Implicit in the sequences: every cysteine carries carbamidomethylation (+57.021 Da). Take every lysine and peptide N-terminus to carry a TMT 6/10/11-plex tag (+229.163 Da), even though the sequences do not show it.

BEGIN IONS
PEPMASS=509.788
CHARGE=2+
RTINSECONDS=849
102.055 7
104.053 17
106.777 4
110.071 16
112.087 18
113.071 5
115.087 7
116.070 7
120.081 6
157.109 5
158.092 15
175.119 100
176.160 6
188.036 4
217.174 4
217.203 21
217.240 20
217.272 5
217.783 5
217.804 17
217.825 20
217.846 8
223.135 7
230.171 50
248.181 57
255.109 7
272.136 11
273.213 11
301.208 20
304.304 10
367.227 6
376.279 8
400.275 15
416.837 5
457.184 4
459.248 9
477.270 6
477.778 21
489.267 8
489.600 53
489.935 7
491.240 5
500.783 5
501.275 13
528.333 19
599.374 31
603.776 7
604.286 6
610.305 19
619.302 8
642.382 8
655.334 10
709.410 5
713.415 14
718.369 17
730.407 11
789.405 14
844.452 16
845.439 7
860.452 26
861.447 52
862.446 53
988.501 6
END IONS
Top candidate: AVQAMNR, probability 99%
Calculated monoisotopic mass: 1017.5592 Da | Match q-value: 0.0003 | Protein: Guanylate kinase (Guk1, A6HEY0) | Organism: Rattus norvegicus | Residues the ladder does not order: none
Peak identities: 175.119 (y1) | 491.240 (y4) | 619.302 (y5) | 718.369 (y6) | 301.208 (b1) | 400.275 (b2) | 528.333 (b3) | 599.374 (b4) | 730.407 (b5) | 844.452 (b6) | 157.109 (y1-18) | 158.092 (y1-17) | 272.136 (y2-17) | 273.213 (a1) | 500.783 (parent-18(2+)) | 501.275 (parent-17(2+)) | 104.053 (Imm-M) | 112.087 (Imm-R-17) | 230.171 (cleaved tag)

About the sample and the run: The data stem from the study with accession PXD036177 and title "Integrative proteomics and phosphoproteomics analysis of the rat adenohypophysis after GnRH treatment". This sample is of Rattus norvegicus origin. Conditions of this sample: material: adenohypophysis; multiplexed conditions: negative control and GnRH (gonadorelin) treated. The proteins were cleaved with trypsin. Fragmentation was carried out by HCD, with Q Exactive HF as the instrument.